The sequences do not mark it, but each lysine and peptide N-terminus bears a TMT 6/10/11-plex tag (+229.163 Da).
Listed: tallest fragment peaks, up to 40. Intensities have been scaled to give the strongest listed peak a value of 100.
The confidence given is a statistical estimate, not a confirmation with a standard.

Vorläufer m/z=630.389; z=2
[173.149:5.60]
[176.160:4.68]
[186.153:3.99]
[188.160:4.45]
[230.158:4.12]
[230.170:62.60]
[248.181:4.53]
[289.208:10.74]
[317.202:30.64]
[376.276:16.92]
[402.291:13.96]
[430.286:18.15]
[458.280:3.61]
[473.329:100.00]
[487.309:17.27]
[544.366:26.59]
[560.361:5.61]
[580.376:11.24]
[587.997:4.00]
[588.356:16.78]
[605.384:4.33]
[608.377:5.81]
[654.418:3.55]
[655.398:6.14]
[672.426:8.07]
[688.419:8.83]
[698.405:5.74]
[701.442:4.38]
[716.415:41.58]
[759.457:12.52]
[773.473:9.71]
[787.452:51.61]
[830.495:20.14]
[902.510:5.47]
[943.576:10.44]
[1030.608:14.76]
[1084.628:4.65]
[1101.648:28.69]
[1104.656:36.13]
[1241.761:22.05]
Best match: SLGTQAPK (0.99)
Modifications: only the fixed ones
Theoretical neutral mass: 1258.7651 Da
Bonds covered: 7 of 7
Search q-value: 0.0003
Precursor neutral mass: 1258.763 Da
Stretches of unproven order: none
Fragment matches: cleaved tag = 230.17; a1 = 289.21; b1 = 317.20; y1 = 376.28; a2 = 402.29; b2 = 430.29; y2 = 473.33; b3 = 487.31; y3 = 544.37; a4 = 560.36; b4 = 588.36; y4-H2O = 654.42; y4-NH3 = 655.40; y4 = 672.43; a5 = 688.42; b5-H2O = 698.41; b5 = 716.42; a6 = 759.46; y5 = 773.47; b6 = 787.45; y6 = 830.50; y7 = 943.58

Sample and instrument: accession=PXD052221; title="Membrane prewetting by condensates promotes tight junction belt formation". Taxon: Canis lupus familiaris. Recorded for this sample: strain: MDCK-II. Digestion of the proteins employed trypsin. Instrument used: Orbitrap Fusion Lumos.